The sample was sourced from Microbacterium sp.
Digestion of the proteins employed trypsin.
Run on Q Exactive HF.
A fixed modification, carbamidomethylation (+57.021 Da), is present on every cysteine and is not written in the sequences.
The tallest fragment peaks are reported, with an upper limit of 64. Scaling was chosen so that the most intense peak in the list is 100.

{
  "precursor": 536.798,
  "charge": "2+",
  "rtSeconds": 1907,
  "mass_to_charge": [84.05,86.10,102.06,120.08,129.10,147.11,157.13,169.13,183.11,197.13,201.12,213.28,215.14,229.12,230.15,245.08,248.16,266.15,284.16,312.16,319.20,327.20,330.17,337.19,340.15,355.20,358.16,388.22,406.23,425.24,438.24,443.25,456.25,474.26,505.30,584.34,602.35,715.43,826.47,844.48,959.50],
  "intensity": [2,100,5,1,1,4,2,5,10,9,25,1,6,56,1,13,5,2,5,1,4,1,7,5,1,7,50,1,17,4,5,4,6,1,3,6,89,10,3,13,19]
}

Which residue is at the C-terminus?
Lysine, written K.

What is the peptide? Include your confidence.
#1 IDEIPVSATK, 99%

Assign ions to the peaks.
147.11 is y1; 248.16 is y2; 319.20 is y3; 406.23 is y4; 505.30 is y5; 602.35 is y6; 715.43 is y7; 844.48 is y8; 959.50 is y9; 229.12 is b2; 358.16 is b3; 129.10 is y1-H2O; 230.15 is y2-H2O; 388.22 is y4-H2O; 584.34 is y6-H2O; 826.47 is y8-H2O; 340.15 is b3-H2O; 201.12 is a2; 330.17 is a3; 169.13 is int PV-CO; 197.13 is int PV; 245.08 is int DE; 266.15 is int PVS-H2O; 284.16 is int PVS; 355.20 is int PVSA; 456.25 is int PVSAT; 84.05 is imm(E-H2O); 86.10 is imm(L/I); 102.06 is imm(E)

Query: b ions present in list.
b2 and b3.

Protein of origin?
3-oxoacyl-[acyl-carrier-protein] synthase 2 (PWF71_07505, A0AAJ6AT20, Microbacterium maritypicum), residues 325 to 334 (not unique: other genes encoding it, 2).